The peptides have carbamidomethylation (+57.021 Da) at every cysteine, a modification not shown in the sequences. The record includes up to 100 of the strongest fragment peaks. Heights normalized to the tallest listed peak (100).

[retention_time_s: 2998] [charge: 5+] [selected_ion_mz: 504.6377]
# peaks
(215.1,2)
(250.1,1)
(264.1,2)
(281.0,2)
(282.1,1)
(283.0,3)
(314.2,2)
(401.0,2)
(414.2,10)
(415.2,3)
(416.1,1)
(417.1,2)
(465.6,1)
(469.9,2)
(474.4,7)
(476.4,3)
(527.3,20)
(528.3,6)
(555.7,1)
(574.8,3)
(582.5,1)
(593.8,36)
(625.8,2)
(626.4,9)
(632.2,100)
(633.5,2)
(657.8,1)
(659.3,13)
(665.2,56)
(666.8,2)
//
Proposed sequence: KGDIIVDGGNSHYPDTTRRCEE (confidence 90%)
Formula: C103H163N33O39S; Error: +0.6 ppm; Intensity explained: 88%; Cleavages seen: 5 of 21; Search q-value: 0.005; Source protein: 6-phosphogluconate dehydrogenase, decarboxylating (SPBC660.16, P78812); Residues: 97-118; Species: Schizosaccharomyces pombe; Residues the ladder does not order: K1-I4, G9-E22
Annotation:
- 283.0: b3-18
- 414.2: b4
- 415.2: b4 isotope
- 527.3: b5
- 528.3: b5 isotope
- 574.8: y14^3
- 593.8: y15^3
- 626.4: b6
- 632.2: y16^3
- 659.3: y17-18^3 or y17-17^3
- 665.2: y17^3

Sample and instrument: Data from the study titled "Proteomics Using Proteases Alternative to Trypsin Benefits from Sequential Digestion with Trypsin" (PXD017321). The analysed material came from Schizosaccharomyces pombe OY26. Cells lysed in RIPA with protease inhibitors, short in-gel run on 4-12% Bis-Tris gel, reduction/alkylation, in-gel digestion (AspN or GluC, 16 h), C18 StageTip desalting; nanoLC C18 110 min gradient, Orbitrap Elite, top-20 CID in ion trap. Experimental condition: strain: oy26; material: whole cell lysate; extract: in-gel digest with GluC. The sample was digested using Glu-C. Precursors were fragmented using CID; instrument: LTQ Orbitrap Elite. Fragments were measured at unit resolution, so match them within 0.5 m/z.